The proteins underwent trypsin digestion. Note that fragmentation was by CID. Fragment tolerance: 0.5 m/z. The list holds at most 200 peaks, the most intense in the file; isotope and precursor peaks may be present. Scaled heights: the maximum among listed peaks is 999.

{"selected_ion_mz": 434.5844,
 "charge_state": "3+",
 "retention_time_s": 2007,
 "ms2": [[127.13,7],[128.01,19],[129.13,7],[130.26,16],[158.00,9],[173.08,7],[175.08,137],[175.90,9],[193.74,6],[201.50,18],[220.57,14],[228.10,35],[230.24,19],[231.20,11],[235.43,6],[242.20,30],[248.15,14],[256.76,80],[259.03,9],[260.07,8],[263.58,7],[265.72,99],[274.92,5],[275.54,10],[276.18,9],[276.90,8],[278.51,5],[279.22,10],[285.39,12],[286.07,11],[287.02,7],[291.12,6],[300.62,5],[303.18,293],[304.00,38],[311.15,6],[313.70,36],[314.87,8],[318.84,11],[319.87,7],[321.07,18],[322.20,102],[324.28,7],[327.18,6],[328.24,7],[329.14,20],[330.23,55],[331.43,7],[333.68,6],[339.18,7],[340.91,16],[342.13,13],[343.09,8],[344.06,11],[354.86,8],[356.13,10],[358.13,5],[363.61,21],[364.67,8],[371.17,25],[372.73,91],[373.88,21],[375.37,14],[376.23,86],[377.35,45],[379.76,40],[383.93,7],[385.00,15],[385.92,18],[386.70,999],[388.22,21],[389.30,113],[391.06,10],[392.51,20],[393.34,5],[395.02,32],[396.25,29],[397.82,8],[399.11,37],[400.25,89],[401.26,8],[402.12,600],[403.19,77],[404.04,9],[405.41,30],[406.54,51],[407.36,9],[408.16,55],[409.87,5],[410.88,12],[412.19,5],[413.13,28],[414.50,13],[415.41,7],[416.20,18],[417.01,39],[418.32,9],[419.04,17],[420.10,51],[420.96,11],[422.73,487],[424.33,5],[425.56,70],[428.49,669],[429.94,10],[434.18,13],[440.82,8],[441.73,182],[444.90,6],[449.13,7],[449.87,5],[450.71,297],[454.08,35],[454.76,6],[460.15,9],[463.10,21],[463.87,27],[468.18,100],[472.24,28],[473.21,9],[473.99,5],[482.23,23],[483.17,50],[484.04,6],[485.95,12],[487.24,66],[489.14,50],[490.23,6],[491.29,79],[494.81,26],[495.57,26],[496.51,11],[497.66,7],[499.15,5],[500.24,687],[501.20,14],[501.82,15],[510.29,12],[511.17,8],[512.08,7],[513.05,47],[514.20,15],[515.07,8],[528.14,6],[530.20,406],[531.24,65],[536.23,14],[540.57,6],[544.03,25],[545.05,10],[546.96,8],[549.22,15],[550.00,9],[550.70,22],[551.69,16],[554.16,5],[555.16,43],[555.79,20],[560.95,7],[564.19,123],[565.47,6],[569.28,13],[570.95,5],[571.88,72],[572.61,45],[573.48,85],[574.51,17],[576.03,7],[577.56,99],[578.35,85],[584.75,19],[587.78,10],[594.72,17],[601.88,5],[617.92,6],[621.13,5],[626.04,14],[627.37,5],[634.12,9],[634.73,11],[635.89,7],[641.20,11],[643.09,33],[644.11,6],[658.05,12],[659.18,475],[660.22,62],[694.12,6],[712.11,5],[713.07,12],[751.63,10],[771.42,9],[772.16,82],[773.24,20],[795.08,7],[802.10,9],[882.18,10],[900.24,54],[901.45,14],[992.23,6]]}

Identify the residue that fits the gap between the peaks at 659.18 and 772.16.
The gap comes to 112.98. The residue that fits is leucine or isoleucine (L/I), residue mass 113.08.

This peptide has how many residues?
It contains 10 residues.

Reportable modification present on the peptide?
The answer is yes: a TMT 6/10/11-plex tag on the N-terminus.

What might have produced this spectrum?
(+229.16)-VASGDLQVQR
Conf.: very high, 99%

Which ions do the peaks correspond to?
175.08,y(1)
303.18,y(2)
402.12,y(3)
530.20,y(4)
265.72,y(4) 2+
322.20,y(5) 2+
379.76,y(6) 2+
408.16,y(7) 2+
329.14,b(1)
400.25,b(2)
659.18,b(5)
772.16,b(6)
386.70,b(6) 2+
450.71,b(7) 2+
500.24,b(8) 2+
564.19,b(9) 2+
441.73,b(7)-H2O 2+
428.49,p-H2O 3+
401.26,b(2) M+1
403.19,y(3) M+1
531.24,y(4) M+1
660.22,b(5) M+1
773.24,b(6) M+1

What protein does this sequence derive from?
Immunoglobulin superfamily member 8 (Igsf8, Q8R366), residues 93 to 102.

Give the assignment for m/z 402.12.
At m/z 402.12: y(3), corresponding to the last 3 residues (VQR), charge 1+.